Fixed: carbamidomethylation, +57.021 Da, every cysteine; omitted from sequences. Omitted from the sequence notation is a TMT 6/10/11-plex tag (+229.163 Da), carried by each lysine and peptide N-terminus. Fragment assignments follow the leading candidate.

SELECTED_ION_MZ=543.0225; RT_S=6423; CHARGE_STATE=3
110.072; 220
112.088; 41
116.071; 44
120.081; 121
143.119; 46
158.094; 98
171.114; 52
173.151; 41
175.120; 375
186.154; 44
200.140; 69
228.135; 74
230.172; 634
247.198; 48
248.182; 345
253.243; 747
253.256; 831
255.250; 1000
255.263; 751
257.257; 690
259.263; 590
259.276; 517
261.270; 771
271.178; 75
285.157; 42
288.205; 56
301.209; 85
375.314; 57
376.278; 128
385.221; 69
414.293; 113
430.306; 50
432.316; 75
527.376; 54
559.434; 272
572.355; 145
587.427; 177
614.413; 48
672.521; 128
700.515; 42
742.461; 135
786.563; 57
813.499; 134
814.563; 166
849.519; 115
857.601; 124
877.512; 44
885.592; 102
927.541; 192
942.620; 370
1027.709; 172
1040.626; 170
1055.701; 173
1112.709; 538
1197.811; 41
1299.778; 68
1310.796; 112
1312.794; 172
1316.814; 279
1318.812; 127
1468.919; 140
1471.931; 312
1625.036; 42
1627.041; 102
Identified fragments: y1 +R = 175.120, y2 +L = 288.205, y5 +GLN = 572.355, y7 +GL = 742.461, y8 +A = 813.499, y9 +N = 927.541, y10 +I = 1040.626, b1 +K = 587.427, b2 +I = 700.515, b3 +N = 814.563, b4 +A = 885.592, b5 +G = 942.620, b6 +L = 1055.701, y1-NH3 = 158.094, y2-NH3 = 271.178, y3-NH3 = 385.221, a1 = 559.434, a2 = 672.521, a3 = 786.563, a4 = 857.601, a6 = 1027.709, precursor = 1627.041, int(GLG) = 228.135, int(GLN) = 285.157, Imm-R-NH3 = 112.088, cleaved tag = 230.172
Possible peptides:
1) KINAGLGLNLR, 0.99
Modifications: only the fixed ones
Chemical formula: C67[13C]8H133N19[15N]2O18
Mass error: +6.8 ppm
Bonds covered: 8 of 10
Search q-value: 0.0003
Protein: Metallo-beta-lactamase domain-containing protein (MGAL_10B050781, A0A8B6EC04)
Position in protein: 179-189
Neutral mass: 1626.046 Da
Order not shown by the fragments: G7-N9

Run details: Sampled organism(s): Mytilus galloprovincialis. Recorded for this sample: material: oocytes; multiplexed conditions: seawater control, DMSO 1.5 M, ethylene glycol 1.5 M, each cryoprotectant with flash freezing or monitored slow freezing; fraction: 8. Proteolysis was carried out with trypsin. Which instrument? LTQ Orbitrap Elite.